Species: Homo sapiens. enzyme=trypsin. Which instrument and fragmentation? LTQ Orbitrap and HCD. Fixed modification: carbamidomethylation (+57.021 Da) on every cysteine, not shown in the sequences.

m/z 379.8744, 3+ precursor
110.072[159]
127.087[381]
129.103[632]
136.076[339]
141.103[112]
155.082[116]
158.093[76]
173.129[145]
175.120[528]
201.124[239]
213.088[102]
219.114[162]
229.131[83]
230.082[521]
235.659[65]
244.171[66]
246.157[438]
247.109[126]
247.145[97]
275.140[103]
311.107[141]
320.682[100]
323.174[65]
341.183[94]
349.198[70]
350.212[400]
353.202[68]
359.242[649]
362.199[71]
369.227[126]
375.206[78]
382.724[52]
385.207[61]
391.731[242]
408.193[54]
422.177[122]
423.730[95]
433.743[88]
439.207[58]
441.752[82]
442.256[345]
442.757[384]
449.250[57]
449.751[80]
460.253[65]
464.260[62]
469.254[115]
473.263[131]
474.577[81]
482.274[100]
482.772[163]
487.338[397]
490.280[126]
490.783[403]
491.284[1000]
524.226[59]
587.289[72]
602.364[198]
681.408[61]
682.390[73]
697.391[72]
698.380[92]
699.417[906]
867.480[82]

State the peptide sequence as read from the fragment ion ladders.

With m/z 379.8744 and charge 3+, the precursor has a neutral mass of 1136.601 Da.

y ladder (C-terminus first), start = water + proton (19.018):
y1 175.120: +156.102 = R
y2 246.157: +71.037 = A
y3 359.242: +113.085 = L/I
y4 487.338: +128.096 = K
y5 602.364: +115.026 = D
y6 699.417: +97.053 = P
Step from the last y ion to MH+: 438.19 = a stretch that the mass alone does not identify

That gives <gap 438.19>PDKLAR; these steps do not settle the rest. Each L may be isoleucine.

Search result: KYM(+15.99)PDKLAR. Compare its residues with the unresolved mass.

438.19 Da is KYM(+15.99), whose residues add up to 438.194.
Total: 1136.601 Da calculated, 1136.601 Da from the precursor.

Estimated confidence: 0.99
Ion assignments: [(175.12, "y1+"), (246.16, "y2+"), (359.24, "y3+"), (487.34, "y4+"), (244.17, "y4++"), (602.36, "y5+"), (699.42, "y6+"), (350.21, "y6++"), (423.73, "y7++"), (439.21, "b3+"), (158.09, "y1-NH3+"), (229.13, "y2-NH3+"), (235.66, "y4-NH3++"), (681.41, "y6-H2O+"), (682.39, "y6-NH3+"), (391.73, "y7-CH4SO++"), (275.14, "b2-NH3+"), (375.21, "b3-CH4SO+"), (422.18, "b3-NH3+"), (587.29, "b5-CH4SO+"), (341.18, "int(PDK)"), (136.08, "imm(Y)")]